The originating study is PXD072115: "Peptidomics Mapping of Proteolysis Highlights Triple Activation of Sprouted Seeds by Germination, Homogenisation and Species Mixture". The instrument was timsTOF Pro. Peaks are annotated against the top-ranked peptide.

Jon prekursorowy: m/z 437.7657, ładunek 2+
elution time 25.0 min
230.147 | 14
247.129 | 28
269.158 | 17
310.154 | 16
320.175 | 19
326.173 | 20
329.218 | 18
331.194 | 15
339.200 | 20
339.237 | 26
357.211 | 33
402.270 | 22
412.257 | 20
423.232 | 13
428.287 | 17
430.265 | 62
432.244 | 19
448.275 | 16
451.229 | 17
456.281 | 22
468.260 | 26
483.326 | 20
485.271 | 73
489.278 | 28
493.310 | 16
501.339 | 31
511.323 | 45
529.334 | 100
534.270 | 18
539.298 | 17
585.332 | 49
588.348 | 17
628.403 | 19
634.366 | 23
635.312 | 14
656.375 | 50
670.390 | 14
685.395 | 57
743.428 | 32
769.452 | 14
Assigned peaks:
y2 +DL	247.13
b2 +TK	230.15
b3 +T	331.19
b4 +V	430.27
b5 +V	529.33
b6 +V	628.40
b7 +D	743.43
b4-H2O	412.26
b5-H2O	511.32
a4	402.27
a5	501.34
int(KTV)	329.22
int(KTVV)	428.29
Likeliest peptide: TKTVVVDL
Est. probability: 99%
Source protein: Seed biotin-containing protein SBP65 (LOC101504303, A0A1S2XET4)
Location: 351-358
Taxon: Cicer arietinum
Measured neutral mass: 873.517 Da
Order not fixed by the main ion series: T1-K2